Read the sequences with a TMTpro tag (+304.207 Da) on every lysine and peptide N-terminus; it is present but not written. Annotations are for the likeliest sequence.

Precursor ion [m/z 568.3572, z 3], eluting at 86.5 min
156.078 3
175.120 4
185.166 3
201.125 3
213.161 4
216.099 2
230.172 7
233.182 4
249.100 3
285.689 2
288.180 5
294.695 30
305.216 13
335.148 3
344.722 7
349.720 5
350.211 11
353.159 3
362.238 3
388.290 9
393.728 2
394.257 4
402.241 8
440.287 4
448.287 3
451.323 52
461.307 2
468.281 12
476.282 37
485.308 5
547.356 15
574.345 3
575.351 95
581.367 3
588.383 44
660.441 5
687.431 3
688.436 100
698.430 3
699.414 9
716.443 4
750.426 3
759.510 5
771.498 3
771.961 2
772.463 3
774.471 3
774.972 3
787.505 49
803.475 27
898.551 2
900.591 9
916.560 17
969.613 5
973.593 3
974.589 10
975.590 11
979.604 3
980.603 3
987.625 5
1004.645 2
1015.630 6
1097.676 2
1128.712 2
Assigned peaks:
451.323 y1
588.383 y2
294.695 y2++
716.443 y3
803.475 y4
402.241 y4++
916.560 y5
1015.630 y6
1128.712 y7
362.238 b1
476.282 b2
575.351 b3
688.436 b4
787.505 b5
900.591 b6
987.625 b7
698.430 y3-H2O
699.414 y3-NH3
350.211 y3-NH3++
393.728 y4-NH3++
898.551 y5-H2O
969.613 b7-H2O
1097.676 b8-H2O
448.287 a2
547.356 a3
660.441 a4
759.510 a5
185.166 int. VL-CO
201.125 int. LS
213.161 int. VL
216.099 int. SQ
335.148 int. SQH-H2O
353.159 int. SQH
305.216 tag ion
Possible sequences:
1. GNVLVLSQHK: 0.99
PTMs: only the fixed ones | Chemical formula: C64[13C]14H133N17[15N]4O20 | Calculated mass: 1702.0387 Da | Matched intensity: 81% | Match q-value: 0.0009 | Species: Mus musculus | Order taken from the database: none

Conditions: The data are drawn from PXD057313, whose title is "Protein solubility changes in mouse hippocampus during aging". The sample was prepared from Mus musculus. Sample conditions: run type: fraction series; material: hippocampus; fraction: 14. The peptides result from digestion with trypsin. The spectra come from Orbitrap Exploris 480, and fragmentation was by HCD.